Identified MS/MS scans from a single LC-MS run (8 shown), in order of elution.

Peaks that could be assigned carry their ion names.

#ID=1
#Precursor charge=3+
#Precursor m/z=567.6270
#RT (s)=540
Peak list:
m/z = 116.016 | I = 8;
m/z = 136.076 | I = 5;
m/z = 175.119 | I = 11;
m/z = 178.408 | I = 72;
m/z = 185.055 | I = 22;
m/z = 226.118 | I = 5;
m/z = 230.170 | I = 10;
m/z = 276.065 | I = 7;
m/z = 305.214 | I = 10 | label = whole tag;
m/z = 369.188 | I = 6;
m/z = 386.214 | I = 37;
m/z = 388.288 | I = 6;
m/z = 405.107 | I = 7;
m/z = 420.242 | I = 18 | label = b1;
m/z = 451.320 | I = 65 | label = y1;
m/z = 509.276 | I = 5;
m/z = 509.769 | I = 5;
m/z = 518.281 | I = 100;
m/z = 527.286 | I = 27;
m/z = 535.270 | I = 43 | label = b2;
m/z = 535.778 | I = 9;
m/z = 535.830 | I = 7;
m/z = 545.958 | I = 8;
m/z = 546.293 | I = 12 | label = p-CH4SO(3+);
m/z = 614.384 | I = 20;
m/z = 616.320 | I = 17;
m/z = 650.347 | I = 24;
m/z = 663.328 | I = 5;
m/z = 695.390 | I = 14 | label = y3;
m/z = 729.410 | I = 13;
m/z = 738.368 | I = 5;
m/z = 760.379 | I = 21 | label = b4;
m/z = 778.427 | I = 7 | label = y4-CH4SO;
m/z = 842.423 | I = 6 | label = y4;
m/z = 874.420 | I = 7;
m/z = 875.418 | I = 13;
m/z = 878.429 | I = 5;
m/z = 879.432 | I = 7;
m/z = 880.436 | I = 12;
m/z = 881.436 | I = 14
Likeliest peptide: [TMTpro]-DDPQVM[Oxidation]EDK[TMTpro] (99%)
Calculated monoisotopic mass: 1699.8584 Da; Error: +0.5 ppm; Explained intensity: 28%; Backbone bonds with an ion: 6 of 8; Organism: Homo sapiens; Order taken from the database: P3-Q4, E7-D8

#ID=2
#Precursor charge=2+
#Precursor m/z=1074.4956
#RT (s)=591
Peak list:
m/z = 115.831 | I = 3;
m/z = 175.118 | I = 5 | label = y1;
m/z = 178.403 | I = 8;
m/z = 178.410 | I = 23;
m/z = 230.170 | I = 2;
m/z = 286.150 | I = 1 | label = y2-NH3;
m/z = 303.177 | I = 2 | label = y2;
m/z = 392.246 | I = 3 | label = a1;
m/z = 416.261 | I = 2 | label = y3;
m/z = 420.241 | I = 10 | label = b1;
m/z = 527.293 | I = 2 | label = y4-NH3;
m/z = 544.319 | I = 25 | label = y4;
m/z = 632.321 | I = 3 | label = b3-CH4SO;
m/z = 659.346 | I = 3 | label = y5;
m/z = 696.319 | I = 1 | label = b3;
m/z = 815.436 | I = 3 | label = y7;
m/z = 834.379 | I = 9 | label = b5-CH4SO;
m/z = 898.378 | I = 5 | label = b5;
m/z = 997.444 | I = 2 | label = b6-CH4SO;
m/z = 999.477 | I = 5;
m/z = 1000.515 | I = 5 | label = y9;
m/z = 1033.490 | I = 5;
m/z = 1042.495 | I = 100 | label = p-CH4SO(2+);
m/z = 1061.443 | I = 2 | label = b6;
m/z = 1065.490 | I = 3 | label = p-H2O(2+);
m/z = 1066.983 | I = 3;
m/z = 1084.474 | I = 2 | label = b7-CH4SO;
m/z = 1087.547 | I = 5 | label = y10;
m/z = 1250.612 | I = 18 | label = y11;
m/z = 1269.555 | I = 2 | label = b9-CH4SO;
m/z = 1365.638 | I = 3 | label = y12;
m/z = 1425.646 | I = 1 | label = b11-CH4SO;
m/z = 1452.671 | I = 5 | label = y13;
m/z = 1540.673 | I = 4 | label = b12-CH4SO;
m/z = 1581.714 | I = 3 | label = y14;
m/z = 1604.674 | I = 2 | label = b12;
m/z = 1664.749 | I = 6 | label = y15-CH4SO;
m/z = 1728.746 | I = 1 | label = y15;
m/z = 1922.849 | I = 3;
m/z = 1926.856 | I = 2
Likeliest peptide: [TMTpro]-DM[Oxidation]ESDYSGQGVDQLQR (99%)
Calculated monoisotopic mass: 2146.9762 Da; Error: +0.2 ppm; Explained intensity: 81%; Backbone bonds with an ion: 13 of 15; Organism: Homo sapiens; Order taken from the database: G8-Q9, G10-V11

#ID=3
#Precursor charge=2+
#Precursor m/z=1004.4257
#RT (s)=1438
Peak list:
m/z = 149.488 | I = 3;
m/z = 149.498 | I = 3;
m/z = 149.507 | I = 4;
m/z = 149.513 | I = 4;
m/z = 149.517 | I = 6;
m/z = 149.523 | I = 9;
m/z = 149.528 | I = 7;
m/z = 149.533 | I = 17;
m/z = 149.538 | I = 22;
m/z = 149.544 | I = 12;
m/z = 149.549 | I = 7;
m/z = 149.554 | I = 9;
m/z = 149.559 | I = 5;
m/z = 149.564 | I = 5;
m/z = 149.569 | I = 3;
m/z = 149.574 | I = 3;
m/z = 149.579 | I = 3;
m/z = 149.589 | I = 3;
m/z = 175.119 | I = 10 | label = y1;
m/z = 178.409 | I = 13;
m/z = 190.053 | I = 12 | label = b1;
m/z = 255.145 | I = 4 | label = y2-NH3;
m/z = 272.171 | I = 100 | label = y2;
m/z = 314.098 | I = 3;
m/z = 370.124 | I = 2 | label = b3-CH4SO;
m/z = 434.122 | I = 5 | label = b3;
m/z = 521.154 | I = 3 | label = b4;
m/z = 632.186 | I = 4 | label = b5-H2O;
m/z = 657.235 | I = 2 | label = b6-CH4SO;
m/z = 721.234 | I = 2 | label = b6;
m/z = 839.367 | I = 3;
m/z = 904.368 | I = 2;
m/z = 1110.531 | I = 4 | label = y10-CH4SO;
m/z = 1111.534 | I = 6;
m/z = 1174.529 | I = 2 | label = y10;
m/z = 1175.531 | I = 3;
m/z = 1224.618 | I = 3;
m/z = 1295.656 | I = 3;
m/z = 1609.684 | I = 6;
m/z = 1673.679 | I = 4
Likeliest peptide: [Acetyl]-M[Oxidation]EDSEALGFEHM[Oxidation]GLDPR (90%)
Calculated monoisotopic mass: 2006.8350 Da; Error: +0.9 ppm; Explained intensity: 47%; Backbone bonds with an ion: 7 of 16; Organism: Homo sapiens; Order taken from the database: E2-D3, E5-A6, G8-D15

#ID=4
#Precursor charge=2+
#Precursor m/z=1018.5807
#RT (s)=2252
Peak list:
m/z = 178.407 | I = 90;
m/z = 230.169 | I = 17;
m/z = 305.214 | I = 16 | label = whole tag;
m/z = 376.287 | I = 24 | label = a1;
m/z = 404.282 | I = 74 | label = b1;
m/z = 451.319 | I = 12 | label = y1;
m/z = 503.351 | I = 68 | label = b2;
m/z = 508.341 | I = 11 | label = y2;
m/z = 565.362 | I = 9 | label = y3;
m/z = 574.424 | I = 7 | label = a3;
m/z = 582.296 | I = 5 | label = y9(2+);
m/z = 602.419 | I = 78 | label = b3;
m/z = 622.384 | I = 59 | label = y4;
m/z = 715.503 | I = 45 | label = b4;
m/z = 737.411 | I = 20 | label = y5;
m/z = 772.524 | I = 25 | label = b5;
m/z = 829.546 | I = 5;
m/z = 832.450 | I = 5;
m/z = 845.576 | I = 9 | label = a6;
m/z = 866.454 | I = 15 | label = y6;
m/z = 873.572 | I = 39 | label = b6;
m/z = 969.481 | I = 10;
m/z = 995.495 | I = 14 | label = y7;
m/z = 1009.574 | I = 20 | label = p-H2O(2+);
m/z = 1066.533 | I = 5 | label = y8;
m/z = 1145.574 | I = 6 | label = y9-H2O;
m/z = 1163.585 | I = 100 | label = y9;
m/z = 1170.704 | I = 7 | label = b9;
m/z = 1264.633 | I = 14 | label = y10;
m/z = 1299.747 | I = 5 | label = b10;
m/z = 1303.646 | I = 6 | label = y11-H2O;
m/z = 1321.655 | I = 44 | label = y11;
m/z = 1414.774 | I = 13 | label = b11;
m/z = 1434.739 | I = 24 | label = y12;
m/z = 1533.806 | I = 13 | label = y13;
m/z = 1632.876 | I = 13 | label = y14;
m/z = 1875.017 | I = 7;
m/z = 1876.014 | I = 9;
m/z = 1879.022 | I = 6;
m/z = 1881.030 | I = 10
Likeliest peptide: [TMTpro]-VVVLGTPAEEDGGGK[TMTpro] (99%)
Calculated monoisotopic mass: 2035.1447 Da; Error: +1.1 ppm; Explained intensity: 83%; Backbone bonds with an ion: 14 of 14; Organism: Homo sapiens; Order taken from the database: none

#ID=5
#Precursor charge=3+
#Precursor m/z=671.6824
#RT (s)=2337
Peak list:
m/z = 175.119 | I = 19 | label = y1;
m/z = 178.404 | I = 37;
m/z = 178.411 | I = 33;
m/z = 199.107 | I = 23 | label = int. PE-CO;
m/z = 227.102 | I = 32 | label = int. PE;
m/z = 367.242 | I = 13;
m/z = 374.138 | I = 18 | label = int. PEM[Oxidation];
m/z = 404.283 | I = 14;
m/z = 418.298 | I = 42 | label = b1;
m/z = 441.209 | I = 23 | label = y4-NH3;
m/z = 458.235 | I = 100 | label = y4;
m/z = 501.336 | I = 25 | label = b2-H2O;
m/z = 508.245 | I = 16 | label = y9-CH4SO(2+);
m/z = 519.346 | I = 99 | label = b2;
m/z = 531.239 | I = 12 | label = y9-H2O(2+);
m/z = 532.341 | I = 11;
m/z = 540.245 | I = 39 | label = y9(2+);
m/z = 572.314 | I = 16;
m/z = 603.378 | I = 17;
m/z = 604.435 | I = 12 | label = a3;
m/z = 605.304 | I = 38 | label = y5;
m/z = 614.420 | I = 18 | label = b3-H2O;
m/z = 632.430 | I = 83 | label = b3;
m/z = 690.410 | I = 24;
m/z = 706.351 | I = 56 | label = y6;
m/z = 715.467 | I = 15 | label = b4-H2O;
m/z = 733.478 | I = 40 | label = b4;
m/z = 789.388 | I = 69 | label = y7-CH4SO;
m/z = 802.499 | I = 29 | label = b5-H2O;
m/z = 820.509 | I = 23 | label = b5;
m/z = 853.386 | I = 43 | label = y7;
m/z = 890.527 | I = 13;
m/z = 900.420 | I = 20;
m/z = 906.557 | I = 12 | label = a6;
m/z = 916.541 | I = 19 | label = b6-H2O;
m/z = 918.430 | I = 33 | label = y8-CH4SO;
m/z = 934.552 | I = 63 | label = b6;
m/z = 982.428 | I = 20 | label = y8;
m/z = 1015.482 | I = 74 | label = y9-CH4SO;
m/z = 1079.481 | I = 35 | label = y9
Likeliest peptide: [TMTpro]-LTITSNPEM[Oxidation]TFPGER (99%)
Calculated monoisotopic mass: 2012.0209 Da; Error: +2.2 ppm; Explained intensity: 85%; Backbone bonds with an ion: 12 of 14; Organism: Homo sapiens; Order taken from the database: P12-E14

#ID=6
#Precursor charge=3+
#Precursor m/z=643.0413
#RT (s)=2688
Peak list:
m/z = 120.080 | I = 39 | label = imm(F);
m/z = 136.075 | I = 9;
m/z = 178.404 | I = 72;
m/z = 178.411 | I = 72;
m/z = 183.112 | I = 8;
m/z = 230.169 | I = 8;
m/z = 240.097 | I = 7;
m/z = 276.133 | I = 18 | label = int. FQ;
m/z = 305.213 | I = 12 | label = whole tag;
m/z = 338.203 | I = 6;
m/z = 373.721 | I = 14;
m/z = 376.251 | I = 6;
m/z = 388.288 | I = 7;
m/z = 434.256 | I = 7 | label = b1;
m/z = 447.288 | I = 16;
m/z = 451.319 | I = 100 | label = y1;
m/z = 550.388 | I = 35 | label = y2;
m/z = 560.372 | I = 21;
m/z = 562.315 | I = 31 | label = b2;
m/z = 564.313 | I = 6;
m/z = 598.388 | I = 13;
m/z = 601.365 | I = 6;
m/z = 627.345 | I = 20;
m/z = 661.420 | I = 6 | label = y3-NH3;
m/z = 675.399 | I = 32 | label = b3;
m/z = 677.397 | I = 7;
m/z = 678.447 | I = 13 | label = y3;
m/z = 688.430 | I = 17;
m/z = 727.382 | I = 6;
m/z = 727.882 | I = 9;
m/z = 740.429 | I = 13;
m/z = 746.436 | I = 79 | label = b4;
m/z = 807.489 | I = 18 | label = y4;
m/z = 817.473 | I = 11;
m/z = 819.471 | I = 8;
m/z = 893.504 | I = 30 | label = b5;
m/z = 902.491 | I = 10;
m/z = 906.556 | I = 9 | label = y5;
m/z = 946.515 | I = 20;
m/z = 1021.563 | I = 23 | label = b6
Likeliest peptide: [TMTpro]-EQLAFQVEQVK[TMTpro] (99%)
Calculated monoisotopic mass: 1926.1072 Da; Error: -2.6 ppm; Explained intensity: 54%; Backbone bonds with an ion: 10 of 10; Organism: Homo sapiens; Order taken from the database: none

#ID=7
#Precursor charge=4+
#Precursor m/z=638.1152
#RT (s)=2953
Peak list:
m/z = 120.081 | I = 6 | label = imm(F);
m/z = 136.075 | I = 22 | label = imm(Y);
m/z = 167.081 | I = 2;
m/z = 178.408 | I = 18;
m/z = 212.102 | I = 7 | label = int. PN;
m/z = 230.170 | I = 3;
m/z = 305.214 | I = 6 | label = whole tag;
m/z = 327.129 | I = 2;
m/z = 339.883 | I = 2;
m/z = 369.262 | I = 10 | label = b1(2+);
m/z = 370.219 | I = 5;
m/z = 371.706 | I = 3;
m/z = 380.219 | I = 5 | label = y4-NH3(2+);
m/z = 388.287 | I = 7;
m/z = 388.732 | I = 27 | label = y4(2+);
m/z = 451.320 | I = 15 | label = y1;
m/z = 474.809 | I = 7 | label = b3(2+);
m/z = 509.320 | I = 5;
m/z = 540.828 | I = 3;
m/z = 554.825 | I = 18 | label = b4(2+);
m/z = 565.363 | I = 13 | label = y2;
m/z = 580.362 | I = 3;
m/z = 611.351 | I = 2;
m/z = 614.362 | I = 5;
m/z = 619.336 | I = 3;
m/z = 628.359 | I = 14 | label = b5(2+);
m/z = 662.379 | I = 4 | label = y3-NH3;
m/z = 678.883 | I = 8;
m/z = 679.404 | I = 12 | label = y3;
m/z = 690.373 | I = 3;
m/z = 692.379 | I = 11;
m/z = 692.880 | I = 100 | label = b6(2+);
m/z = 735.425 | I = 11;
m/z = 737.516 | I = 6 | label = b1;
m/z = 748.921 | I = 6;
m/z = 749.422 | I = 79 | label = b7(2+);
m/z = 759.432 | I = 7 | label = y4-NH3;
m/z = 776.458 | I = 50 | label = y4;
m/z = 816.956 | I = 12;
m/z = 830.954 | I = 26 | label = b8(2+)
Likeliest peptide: [TMTpro]-K[TMTpro]PNC[Carbamidomethyl]FELYIPNNK[TMTpro] (99%)
Calculated monoisotopic mass: 2548.4294 Da; Error: +0.9 ppm; Explained intensity: 79%; Backbone bonds with an ion: 11 of 12; Organism: Homo sapiens; Order taken from the database: P2-N3

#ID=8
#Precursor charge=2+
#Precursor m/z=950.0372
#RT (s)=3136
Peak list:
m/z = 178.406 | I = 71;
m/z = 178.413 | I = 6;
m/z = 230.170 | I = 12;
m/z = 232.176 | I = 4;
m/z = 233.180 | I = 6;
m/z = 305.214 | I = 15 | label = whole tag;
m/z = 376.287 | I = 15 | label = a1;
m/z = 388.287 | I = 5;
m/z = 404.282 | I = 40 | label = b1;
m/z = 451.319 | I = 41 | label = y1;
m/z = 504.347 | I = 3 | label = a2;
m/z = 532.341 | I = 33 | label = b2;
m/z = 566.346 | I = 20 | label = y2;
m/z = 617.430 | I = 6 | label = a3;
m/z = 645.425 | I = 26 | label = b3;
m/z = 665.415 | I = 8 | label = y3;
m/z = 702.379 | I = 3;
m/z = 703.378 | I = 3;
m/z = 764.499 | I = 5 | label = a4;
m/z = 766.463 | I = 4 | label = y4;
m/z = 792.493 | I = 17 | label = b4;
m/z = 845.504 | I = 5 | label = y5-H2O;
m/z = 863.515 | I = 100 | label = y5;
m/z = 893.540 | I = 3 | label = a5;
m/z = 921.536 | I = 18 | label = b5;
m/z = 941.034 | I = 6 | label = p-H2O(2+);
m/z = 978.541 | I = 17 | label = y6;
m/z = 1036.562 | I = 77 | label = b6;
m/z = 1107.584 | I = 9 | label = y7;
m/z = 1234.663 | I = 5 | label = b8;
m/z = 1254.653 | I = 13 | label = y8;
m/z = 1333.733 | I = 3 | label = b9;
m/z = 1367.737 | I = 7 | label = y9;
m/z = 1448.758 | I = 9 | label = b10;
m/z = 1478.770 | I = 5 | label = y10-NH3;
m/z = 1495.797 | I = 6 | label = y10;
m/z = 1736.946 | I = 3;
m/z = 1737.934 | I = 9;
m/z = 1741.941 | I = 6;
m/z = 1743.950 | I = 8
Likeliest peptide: [TMTpro]-VQLFEDPTVDK[TMTpro] (99%)
Calculated monoisotopic mass: 1898.0646 Da; Error: -2.5 ppm; Explained intensity: 79%; Backbone bonds with an ion: 10 of 10; Organism: Homo sapiens; Order taken from the database: none

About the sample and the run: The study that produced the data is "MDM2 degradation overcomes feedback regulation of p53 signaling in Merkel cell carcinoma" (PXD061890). The sample material stems from Homo sapiens. The enzyme used for digestion was trypsin. Run on Orbitrap Fusion Lumos, fragmented with HCD.